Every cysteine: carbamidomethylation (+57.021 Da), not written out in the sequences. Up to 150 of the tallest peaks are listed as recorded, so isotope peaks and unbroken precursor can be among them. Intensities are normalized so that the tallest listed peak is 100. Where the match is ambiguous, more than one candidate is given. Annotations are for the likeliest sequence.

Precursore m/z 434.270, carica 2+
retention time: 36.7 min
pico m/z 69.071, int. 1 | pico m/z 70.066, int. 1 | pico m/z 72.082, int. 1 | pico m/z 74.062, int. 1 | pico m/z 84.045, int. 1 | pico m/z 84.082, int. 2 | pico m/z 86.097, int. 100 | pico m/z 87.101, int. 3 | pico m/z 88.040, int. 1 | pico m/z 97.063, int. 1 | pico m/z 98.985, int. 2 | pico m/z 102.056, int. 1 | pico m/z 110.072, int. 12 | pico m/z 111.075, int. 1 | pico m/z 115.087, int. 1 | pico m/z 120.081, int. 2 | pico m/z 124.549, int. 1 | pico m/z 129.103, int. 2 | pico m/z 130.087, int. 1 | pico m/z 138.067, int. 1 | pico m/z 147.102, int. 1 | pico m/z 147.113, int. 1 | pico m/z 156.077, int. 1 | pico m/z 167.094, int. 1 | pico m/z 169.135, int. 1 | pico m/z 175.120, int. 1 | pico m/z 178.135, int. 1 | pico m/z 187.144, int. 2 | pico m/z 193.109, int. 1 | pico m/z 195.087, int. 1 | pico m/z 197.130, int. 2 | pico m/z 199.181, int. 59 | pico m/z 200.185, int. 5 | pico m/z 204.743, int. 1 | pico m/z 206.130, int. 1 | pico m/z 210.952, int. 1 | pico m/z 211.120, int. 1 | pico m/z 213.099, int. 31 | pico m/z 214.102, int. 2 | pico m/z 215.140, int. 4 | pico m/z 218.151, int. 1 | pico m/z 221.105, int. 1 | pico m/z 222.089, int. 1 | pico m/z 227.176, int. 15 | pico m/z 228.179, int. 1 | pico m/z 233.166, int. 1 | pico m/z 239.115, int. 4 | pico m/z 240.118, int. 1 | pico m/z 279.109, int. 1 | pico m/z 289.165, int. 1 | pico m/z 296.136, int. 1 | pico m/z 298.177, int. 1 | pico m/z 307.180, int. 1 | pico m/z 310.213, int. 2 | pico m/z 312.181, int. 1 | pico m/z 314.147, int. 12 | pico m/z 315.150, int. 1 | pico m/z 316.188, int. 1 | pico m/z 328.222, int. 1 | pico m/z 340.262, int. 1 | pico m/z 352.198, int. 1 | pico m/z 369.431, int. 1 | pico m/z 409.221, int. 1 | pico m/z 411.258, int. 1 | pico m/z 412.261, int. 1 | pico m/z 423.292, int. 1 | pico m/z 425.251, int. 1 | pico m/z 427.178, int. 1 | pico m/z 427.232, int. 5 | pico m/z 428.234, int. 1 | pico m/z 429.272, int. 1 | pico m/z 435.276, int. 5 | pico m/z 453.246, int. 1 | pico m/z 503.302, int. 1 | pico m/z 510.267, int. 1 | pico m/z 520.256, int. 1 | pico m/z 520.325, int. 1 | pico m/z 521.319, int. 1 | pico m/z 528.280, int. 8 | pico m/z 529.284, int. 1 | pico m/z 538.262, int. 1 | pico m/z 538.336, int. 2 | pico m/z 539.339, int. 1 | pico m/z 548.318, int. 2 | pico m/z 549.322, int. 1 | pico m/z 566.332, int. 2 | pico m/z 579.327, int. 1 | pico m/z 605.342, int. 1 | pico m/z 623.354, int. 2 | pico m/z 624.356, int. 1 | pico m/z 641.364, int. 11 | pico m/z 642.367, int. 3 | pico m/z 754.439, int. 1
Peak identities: 213.10 [y2], 314.15 [y3], 427.23 [y4], 528.28 [y5], 641.36 [y6], 227.18 [b2], 340.26 [b3], 195.09 [y2-H2O], 296.14 [y3-H2O], 409.22 [y4-H2O], 510.27 [y5-H2O], 623.35 [y6-H2O], 312.18 [y6-H2O^2+], 199.18 [a2], 187.14 [LT-CO internal], 197.13 [LT-H2O internal], 211.12 [TH-CO internal], 215.14 [LT internal], 221.11 [TH-H2O internal], 239.12 [TH internal], 298.18 [TLT-H2O internal], 310.21 [ILT-H2O internal], 316.19 [TLT internal], 328.22 [ILT internal], 352.20 [LTH internal], 429.27 [LTLT internal], 453.25 [TLTH internal], 74.06 [imm. T], 86.10 [imm. L/I], 110.07 [imm. H], 87.10 [imm. L/I 13C], 111.08 [imm. H 13C], 200.19 [a2 13C], 214.10 [y2 13C], 228.18 [b2 13C], 240.12 [TH internal 13C], 315.15 [y3 13C], 428.23 [y4 13C], 529.28 [y5 13C], 624.36 [y6-H2O 13C], 642.37 [y6 13C]
Shortlist:
1. LILTLTHG (high)
Modified residues: none; Theoretical neutral mass: 866.5226 Da; Matched intensity: 88%; Cleavages seen: 5 of 7; Neutral mass: 866.525 Da; Cleavage: one end was not made by the enzyme

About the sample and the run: The digest was prepared with trypsin. Run on Q Exactive HF.